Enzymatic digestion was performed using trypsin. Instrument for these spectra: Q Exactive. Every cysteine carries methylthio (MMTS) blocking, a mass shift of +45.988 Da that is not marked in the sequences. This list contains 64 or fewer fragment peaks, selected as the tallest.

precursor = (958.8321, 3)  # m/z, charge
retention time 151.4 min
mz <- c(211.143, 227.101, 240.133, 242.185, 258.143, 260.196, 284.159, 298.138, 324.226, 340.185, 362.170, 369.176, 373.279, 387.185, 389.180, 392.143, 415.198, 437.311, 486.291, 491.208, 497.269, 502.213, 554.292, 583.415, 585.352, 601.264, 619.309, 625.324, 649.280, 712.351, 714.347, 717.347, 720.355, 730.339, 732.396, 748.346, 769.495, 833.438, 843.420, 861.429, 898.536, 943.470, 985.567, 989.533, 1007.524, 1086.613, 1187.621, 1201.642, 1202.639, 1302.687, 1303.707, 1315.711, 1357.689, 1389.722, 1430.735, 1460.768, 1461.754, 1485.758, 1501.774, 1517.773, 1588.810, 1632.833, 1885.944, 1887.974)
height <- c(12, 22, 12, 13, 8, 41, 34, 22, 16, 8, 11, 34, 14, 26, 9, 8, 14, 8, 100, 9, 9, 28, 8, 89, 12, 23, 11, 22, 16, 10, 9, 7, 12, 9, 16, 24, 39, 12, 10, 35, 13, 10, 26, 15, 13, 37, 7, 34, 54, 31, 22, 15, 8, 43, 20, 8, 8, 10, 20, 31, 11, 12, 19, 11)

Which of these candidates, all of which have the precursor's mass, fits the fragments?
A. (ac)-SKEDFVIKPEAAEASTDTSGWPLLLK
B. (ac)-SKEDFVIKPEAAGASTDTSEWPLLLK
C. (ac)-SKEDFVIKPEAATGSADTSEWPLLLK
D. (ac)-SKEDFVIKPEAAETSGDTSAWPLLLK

Candidate B, (ac)-SKEDFVIKPEAAGASTDTSEWPLLLK. Matched b and y ions by option: 17 for A, 25 for B, 21 for C and 17 for D.

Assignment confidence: confident, 99%
What each peak is:
mz,ion
211.14,internal PL
227.10,internal PE
240.13,b(2)-18
242.19,y(2)-18
258.14,b(2)
260.20,y(2)
298.14,internal PEA
324.23,internal PLL
362.17,internal DFV
369.18,b(3)-18
373.28,y(3)
387.19,b(3)
392.14,internal EDF
437.31,internal PLLL
491.21,internal EDFV
502.21,b(4)
583.42,y(5)
649.28,b(5)
720.36,a(6)
730.34,b(6)-18
748.35,b(6)
769.50,y(6)
833.44,a(7)
843.42,b(7)-18
861.43,b(7)
898.54,y(7)
943.47,y(18)^2
985.57,y(8)
989.53,b(8)
1007.52,y(19)^2
1086.61,y(9)
1201.64,y(10)
1302.69,y(11)
1357.69,b(12)
1389.72,y(12)
1460.77,y(13)
1485.76,b(14)
1517.77,y(14)
1588.81,y(15)
1885.94,y(18)